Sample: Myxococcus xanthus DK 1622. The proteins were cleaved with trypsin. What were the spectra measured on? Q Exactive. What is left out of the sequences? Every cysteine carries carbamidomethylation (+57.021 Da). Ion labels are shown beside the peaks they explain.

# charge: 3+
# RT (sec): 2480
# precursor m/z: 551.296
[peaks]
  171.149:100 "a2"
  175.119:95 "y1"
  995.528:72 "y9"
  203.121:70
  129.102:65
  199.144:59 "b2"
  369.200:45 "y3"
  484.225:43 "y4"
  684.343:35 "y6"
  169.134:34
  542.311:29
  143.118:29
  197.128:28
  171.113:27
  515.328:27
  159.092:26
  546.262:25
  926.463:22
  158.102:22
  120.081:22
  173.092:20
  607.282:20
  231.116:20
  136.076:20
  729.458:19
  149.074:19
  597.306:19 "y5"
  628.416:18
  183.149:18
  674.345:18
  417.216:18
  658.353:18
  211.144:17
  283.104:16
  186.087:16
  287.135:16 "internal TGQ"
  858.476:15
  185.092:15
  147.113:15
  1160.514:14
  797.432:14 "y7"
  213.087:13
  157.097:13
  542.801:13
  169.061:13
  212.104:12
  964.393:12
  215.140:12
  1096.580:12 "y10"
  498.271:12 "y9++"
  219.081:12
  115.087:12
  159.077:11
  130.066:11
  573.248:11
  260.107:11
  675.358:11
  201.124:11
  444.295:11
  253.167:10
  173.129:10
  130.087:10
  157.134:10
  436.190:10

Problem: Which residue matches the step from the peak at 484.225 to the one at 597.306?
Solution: The interval measures 113.081 and matches leucine or isoleucine (L/I), residue mass 113.084.

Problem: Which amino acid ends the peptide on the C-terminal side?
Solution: R, that is, arginine.

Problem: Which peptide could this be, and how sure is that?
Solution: VVATGQTPTLSLDGHR [very strong, 99%]

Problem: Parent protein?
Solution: Lipoprotein (MXAN_5737, Q1D0E9), residues 71 to 86.

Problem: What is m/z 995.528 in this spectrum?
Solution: m/z: 995.528 | Ion: y9 | Description: the last 9 residues (PTLSLDGHR), charge 1+

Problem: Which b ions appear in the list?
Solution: b2.

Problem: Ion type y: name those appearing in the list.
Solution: y1, y3, y4, y5, y6, y7, y9 and y10.